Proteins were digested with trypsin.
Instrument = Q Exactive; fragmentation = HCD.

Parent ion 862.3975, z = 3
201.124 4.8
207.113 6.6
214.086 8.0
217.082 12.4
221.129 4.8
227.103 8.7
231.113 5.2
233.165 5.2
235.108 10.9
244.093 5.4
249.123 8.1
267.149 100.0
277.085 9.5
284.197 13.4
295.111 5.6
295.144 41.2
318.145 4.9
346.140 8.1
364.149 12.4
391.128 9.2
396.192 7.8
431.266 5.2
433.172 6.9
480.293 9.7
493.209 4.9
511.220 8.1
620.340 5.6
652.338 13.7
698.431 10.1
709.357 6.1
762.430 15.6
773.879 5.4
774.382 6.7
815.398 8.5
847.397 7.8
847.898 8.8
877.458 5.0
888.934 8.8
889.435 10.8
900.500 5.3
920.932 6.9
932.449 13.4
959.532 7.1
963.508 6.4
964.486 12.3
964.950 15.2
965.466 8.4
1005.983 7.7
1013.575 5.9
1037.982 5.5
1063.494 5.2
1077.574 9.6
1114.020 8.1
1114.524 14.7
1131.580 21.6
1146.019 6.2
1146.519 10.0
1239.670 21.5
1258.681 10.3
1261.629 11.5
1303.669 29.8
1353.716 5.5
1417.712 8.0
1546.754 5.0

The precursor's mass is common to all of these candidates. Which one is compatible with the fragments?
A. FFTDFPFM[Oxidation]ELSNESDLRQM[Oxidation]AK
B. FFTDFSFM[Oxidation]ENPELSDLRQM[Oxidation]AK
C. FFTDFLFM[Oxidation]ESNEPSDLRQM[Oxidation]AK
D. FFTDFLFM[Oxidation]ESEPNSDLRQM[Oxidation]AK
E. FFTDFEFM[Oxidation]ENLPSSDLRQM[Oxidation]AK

Answer B: FFTDFSFM[Oxidation]ENPELSDLRQM[Oxidation]AK.

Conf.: confident
Fragment matches: 201.124 [y2-NH3], 207.113 [int. FS-CO], 217.082 [int. TD], 221.129 [int. FT-CO], 227.103 [int. PE], 231.113 [int. FT-H2O], 235.108 [int. FS], 244.093 [int. EN], 249.123 [int. FT], 267.149 [a2], 277.085 [int. M[Oxidation]E], 295.111 [int. FM[Oxidation]], 295.144 [b2], 346.140 [int. FTD-H2O], 364.149 [int. FTD], 391.128 [int. M[Oxidation]EN], 396.192 [b3], 493.209 [b4-H2O], 511.220 [b4], 620.340 [y11-CH4SO^2], 652.338 [y11^2], 698.431 [y6-CH4SO], 709.357 [y12^2], 762.430 [y6], 773.879 [y13^2], 774.382 [y13^2 13C], 815.398 [y14-CH4SO^2], 847.397 [y14^2], 847.898 [y14^2 13C], 877.458 [y7], 888.934 [y15-CH4SO^2], 889.435 [y15-CH4SO^2 13C], 920.932 [y15^2], 964.486 [y8], 1005.983 [y17-CH4SO^2], 1013.575 [y9-CH4SO], 1037.982 [y17^2], 1077.574 [y9], 1114.020 [y19-CH4SO^2], 1114.524 [y19-CH4SO^2 13C], 1146.019 [y19^2], 1146.519 [y19^2 13C], 1239.670 [y11-CH4SO], 1303.669 [y11], 1353.716 [y12-CH4SO], 1417.712 [y12], 1546.754 [y13]